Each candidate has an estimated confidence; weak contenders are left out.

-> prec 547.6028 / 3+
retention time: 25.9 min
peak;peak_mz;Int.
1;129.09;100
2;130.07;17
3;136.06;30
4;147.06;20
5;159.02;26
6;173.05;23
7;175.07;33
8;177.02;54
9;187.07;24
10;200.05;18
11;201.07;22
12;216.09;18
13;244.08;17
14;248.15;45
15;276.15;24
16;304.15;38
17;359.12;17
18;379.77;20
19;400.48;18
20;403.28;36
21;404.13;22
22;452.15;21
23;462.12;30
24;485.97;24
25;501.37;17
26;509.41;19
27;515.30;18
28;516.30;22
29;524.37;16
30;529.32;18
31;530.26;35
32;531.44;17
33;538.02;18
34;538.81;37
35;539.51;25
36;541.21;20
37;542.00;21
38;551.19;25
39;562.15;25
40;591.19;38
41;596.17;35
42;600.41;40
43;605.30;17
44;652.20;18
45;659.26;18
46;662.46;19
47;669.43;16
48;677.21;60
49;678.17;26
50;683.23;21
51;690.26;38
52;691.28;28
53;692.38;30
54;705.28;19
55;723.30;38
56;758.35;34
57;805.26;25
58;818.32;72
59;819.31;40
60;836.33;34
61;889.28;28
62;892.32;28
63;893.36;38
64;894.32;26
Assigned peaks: 175.07: y1+ +R, 304.15: y2+ +E, 562.15: y4+ +EE, 677.21: y5+ +D, 805.26: y6+ +K, 403.28: y6++, 692.38: y11++, 462.12: y11+++, 187.07: b2+ +DA, 452.15: b4+ +AH(cam), 551.19: b5+ +V, 276.15: b5++, 652.20: b6+ +T, 723.30: b7+ +A, 836.33: b8+ +L, 669.43: b12++, 659.26: y5-H2O+, 705.28: b7-H2O+, 159.02: a2+, 678.17: y5+ 13C
Suggested sequence: DAAH(cam)VTALKDEEER
P(correct): 65%
Competing matches: (cam)-DAAHVTALKDEEER - 15%; D(cam)AAHVTALKDEEER - 10%
Neutral mass: 1639.787 Da

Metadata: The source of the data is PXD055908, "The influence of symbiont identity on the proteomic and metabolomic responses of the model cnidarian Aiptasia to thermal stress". The sample is from Exaiptasia diaphana. Recorded for this sample: material: host tissue fraction (symbionts removed). The enzyme used for digestion was trypsin. MS instrument: Orbitrap Fusion Lumos | fragmentation: HCD. Expect fragment mass errors of up to 0.5 m/z.